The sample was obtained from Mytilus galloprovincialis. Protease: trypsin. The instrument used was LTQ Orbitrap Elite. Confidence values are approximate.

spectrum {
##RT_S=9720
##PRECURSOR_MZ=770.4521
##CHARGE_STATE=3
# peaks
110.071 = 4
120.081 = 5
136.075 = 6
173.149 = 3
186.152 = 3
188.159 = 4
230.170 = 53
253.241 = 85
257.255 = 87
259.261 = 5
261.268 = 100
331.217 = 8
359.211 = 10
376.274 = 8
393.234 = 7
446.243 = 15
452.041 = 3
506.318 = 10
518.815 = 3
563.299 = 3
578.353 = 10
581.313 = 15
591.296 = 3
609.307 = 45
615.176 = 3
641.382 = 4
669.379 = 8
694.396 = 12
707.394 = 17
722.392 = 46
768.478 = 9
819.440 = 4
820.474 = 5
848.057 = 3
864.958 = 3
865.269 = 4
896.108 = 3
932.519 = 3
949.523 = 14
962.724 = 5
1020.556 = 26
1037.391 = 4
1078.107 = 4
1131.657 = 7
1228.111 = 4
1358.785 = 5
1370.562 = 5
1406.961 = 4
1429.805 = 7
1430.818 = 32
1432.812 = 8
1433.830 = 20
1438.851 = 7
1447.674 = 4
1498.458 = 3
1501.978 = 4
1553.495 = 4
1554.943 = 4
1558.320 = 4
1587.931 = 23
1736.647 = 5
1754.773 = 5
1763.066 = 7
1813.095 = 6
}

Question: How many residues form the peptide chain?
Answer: The peptide is 14 residues long.

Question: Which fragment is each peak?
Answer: 376.274 = y1 +K(+229.16) | 578.353 = y3 +AM | 707.394 = y4 +E | 820.474 = y5 +I | 949.523 = y6 +E | 1020.556 = y7 +A | 1587.931 = y10 +PLK(+229.16) | 359.211 = b1 +(+229.16)-E | 446.243 = b2 +S | 609.307 = b3 +Y | 722.392 = b4 +I | 819.440 = b5 +P | 932.519 = b6 +L | 591.296 = b3-18 | 331.217 = a1 | 581.313 = a3 | 694.396 = a4 | 768.478 = internal-PLK(+229.16)AE | 136.075 = Y immonium | 230.170 = whole tag

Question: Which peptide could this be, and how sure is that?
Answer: (+229.16)-ESYIPLK(+229.16)AEIEAMK(+229.16)
How sure: very high, 99%

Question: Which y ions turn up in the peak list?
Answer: y1, y3, y4, y5, y6, y7 and y10.